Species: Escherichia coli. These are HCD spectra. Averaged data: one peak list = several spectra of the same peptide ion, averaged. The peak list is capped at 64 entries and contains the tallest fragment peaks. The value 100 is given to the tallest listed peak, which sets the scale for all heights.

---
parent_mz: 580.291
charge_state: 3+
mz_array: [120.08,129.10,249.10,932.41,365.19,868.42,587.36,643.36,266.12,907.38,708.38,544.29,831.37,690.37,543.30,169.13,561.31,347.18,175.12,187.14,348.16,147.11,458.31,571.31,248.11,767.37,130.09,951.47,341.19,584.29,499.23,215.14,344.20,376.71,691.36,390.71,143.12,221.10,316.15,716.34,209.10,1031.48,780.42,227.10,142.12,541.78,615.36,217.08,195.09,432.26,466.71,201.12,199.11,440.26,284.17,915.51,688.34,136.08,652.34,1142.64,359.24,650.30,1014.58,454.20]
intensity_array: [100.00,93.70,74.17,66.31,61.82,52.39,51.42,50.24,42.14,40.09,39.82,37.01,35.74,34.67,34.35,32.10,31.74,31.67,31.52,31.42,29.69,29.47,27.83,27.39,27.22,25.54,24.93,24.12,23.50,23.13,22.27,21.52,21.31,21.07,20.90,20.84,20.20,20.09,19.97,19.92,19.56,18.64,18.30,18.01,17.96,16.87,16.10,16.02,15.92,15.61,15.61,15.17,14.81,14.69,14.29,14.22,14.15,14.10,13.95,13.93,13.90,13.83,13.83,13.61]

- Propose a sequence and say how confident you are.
  1. QHVPVFVTDE[Oxidation]MVGHK: 99%

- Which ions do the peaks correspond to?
  * 120.08 = Imm-F
* 129.10 = y1-H2O+
* 249.10 = b2-NH3+
* 932.41 = y8+
* 365.19 = b3+
* 266.12 = b2+
* 708.38 = b6+
* 544.29 = b5-NH3+
* 831.37 = y7+
* 690.37 = b6-H2O+
* 543.30 = b5-H2O+
* 561.31 = b5+
* 347.18 = b3-H2O+
* 348.16 = b3-NH3+
* 147.11 = y1+
* 248.11 = b2-H2O+
* 130.09 = y1-NH3+
* 341.19 = y3+
* 344.20 = internal-PVF
* 691.36 = b6-NH3+
* 316.15 = internal-VTD
* 716.34 = y6+
* 1031.48 = y9+
* 217.08 = internal-TD
* 195.09 = internal-GH
* 466.71 = y8++
* 201.12 = internal-VT
* 440.26 = y4+
* 284.17 = y2+

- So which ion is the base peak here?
  mz=120.08; ion=Imm-F; description=the immonium ion of phenylalanine

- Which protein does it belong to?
  Small ribosomal subunit protein uS19 (rpsS, P0A7U3), residues 56 to 70.